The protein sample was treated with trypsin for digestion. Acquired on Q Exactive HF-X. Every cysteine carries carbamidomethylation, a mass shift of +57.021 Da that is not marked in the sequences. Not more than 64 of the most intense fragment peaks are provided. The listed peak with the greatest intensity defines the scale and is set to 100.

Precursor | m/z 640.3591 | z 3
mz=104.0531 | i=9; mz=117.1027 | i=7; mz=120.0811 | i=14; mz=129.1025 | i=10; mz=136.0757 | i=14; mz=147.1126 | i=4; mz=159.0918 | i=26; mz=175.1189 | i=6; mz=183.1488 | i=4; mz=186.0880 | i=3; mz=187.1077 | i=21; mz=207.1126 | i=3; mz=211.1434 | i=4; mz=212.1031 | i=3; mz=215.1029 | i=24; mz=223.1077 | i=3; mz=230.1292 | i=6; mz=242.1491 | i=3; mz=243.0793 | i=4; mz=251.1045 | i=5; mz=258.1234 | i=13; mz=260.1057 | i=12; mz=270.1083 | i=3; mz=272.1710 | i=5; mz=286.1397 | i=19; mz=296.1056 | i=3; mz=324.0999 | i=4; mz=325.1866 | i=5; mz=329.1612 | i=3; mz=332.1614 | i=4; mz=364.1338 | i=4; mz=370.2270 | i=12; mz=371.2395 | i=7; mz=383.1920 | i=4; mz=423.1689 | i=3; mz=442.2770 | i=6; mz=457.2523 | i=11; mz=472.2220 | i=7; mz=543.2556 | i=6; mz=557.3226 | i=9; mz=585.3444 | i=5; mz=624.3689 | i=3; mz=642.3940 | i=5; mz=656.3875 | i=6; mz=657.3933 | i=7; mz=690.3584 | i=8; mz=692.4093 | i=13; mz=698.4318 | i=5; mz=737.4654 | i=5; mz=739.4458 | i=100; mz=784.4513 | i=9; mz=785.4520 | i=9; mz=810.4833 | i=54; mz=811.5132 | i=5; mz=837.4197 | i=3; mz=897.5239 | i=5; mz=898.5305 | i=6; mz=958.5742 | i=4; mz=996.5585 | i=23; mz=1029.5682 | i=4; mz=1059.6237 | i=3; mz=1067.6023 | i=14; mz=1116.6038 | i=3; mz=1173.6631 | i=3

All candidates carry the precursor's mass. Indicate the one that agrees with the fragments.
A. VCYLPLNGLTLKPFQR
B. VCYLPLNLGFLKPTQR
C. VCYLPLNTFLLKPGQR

C, which is VCYLPLNTFLLKPGQR. Tally of matched b and y ions: 6 for A, 6 for B and 11 for C.

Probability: 99%
Labelled peaks:
120.08: F immonium
136.08: Y immonium
175.12: y1
260.11: b2
423.17: b3
457.25: y4
585.34: y5
692.41: y12(2+)
698.43: y6
811.51: y7
958.57: y8
1059.62: y9
1173.66: y10
Apparently also in the isolation window: DVAWAPSIGLPR, charge 2, m/z 641.34; its peaks: b2 215.10, y2 272.17, b3 286.14, y4 442.28, b4 472.22, b5 543.26, y6 642.39, y7 739.45, y8 810.48, y9 996.56, y10 1067.60